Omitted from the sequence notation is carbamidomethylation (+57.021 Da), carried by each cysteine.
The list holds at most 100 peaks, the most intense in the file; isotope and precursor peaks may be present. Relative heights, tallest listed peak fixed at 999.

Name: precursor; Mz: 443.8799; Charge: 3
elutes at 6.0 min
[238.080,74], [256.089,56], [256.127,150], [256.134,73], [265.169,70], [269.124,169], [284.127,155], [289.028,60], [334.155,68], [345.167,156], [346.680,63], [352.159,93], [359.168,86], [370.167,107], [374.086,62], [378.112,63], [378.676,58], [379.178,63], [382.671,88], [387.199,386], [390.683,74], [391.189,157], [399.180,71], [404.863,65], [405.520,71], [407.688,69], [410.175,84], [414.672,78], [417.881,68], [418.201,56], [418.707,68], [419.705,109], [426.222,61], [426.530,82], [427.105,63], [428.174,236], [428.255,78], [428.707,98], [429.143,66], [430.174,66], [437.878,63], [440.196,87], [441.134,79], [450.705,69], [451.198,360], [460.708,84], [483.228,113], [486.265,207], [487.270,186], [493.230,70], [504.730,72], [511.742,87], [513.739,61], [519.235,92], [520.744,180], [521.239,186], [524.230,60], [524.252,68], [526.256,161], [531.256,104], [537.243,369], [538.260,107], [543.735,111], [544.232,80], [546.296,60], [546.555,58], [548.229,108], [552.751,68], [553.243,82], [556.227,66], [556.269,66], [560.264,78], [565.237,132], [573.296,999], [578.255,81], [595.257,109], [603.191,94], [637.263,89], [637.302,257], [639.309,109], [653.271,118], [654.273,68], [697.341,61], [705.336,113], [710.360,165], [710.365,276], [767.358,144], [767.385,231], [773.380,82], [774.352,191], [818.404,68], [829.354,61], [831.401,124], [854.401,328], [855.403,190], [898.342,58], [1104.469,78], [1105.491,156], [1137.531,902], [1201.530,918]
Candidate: KPGESGHSVM(ox)ER
Confidence: 0.99
Could also be: n/a
PTMs: oxidation on M10
Molecular formula: C53H88N18O20S
Monoisotopic mass: 1328.6143 Da
Bonds covered: 9 of 11
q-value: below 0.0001
Protein: diguanylate cyclase (dgcB, A0A0H3CAN8)
Taxon: Caulobacter vibrioides
Measured neutral mass: 1328.618 Da
Matched peaks: 265.169 b3-H2O+, 378.676 y6-H2O++, 387.199 y3-CH4SO+, 390.683 b8++, 428.174 int PGESG, 437.878 p-H2O+++, 450.705 y8-H2O++, 451.198 y3+, 486.265 y4-CH4SO+, 504.730 b10-H2O++, 513.739 b10++, 520.744 y10-CH4SO++, 524.230 y9++, 538.260 b6-H2O+, 543.735 y10-H2O++, 544.232 y10-H2O++ isotope, 552.751 y10++, 556.269 b6+, 565.237 int PGESGH, 573.296 y5-CH4SO+, 578.255 b11++, 637.302 y5+, 710.360 y6-CH4SO+, 774.352 y6+, 1104.469 y10+, 1137.531 y11-CH4SO+, 1201.530 y11+

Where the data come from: Sample source (organism): Caulobacter vibrioides NA1000. Digestion enzyme: trypsin. Spectra from timsTOF Pro.